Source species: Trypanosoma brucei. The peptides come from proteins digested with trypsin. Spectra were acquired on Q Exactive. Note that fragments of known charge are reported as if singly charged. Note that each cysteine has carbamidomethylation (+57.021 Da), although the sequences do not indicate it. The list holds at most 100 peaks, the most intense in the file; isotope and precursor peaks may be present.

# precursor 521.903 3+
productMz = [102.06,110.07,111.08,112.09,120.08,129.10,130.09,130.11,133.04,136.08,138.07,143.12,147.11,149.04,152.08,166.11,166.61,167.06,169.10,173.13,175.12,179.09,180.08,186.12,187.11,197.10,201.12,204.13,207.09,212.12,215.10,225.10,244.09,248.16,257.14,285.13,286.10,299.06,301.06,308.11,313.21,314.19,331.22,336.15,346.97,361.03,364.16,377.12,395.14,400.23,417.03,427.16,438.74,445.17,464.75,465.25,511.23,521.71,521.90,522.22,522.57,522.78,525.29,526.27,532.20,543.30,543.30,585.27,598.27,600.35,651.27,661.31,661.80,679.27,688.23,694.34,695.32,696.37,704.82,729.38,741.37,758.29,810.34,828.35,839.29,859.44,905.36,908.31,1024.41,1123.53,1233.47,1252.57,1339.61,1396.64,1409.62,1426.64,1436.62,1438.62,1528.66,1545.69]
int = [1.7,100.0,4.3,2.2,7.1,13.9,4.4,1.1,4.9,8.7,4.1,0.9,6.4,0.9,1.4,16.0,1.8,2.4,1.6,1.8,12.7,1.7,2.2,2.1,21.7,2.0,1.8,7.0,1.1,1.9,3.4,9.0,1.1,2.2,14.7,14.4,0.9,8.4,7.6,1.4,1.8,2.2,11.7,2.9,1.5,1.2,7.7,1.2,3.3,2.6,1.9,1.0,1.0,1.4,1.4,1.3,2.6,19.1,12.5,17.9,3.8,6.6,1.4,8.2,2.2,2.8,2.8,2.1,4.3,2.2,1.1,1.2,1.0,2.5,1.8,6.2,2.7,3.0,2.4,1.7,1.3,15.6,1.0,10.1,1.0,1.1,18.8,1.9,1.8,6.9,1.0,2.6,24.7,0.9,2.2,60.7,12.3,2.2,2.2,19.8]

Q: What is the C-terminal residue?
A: It is arginine (R).

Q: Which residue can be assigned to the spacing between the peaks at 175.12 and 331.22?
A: The residue matching the gap of 156.10 is arginine (R), residue mass 156.10.

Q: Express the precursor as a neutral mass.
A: Neutral mass: 1562.687 Da; formula: (m/z − 1.00728) × 3.

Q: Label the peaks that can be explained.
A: y1 +R = 175.12, y2 +R = 331.22, y2++ = 166.11, y4 +PD = 543.30, y7++ +YGL = 438.74, y9 +CS = 1123.53, y10 +E = 1252.57, y11 +S = 1339.61, y12 +S = 1426.64, b2 +HS = 225.10, b6 = 688.23, y2-H2O = 313.21, y2-NH3 = 314.19, y4-H2O = 525.29, y4-NH3 = 526.27, y7-NH3 = 859.44, y12-NH3 = 1409.62, y12-H2O++ = 704.82, b2-H2O = 207.09, a2 = 197.10, prec+++ = 521.90, Imm-E = 102.06, Imm-H = 110.07, Imm-R-NH3 = 112.09, Imm-C(cam) = 133.04, Imm-Y = 136.08, Imm-H iso1 = 111.08, y2++ iso1 = 166.61

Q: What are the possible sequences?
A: HSSECSYGLPDRR (prob. 99%)

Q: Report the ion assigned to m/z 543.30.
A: The peak at m/z 543.30 comes from y4, that is, the last 4 residues (PDRR), charge 1+.